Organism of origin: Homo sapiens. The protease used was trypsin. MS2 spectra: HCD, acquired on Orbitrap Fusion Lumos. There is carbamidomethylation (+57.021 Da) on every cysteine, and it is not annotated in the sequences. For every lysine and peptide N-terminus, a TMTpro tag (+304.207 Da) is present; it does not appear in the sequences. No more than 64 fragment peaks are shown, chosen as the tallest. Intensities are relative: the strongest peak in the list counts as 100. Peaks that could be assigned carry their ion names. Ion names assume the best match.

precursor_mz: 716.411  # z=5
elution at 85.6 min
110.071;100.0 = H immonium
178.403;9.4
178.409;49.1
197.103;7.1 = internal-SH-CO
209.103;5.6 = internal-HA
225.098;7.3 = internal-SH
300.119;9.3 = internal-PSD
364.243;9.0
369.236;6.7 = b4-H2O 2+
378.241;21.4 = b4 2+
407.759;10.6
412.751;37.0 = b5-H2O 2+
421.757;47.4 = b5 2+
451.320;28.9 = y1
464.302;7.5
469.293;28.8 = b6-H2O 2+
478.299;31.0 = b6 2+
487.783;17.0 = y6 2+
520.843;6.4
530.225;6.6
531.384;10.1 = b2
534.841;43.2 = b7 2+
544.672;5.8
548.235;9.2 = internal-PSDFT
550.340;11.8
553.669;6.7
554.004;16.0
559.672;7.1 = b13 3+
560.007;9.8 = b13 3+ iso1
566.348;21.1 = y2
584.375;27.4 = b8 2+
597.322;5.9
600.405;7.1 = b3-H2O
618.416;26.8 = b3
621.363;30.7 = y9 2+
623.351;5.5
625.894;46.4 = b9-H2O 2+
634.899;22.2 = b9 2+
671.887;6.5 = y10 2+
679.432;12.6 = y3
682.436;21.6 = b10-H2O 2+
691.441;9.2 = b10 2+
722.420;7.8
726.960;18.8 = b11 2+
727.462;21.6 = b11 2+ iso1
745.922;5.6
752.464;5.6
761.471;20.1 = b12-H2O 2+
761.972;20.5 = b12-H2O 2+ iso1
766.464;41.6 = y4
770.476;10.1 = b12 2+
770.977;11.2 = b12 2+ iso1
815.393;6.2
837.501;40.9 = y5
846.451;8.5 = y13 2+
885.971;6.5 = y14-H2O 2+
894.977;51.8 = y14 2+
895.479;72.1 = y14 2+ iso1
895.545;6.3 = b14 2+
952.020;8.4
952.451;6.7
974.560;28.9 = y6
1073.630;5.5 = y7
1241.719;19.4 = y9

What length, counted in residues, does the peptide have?
It has 28 residues.

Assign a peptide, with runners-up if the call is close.
1. LLSHSLLVTLASHLPSDFTPAVHASLDK	0.99

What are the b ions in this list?
b2, b3, b4, b5, b6, b7, b8, b9, b10, b11, b12, b13 and b14.

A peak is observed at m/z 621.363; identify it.
Ion: y9 2+. m/z: 621.363. Corresponds to the last 9 residues (PAVHASLDK), charge 2+.

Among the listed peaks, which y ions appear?
y1, y2, y3, y4, y5, y6, y7, y9, y10, y13 and y14.

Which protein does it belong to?
Hemoglobin subunit alpha (HBA, P01966, Bos taurus), residues 101 to 128.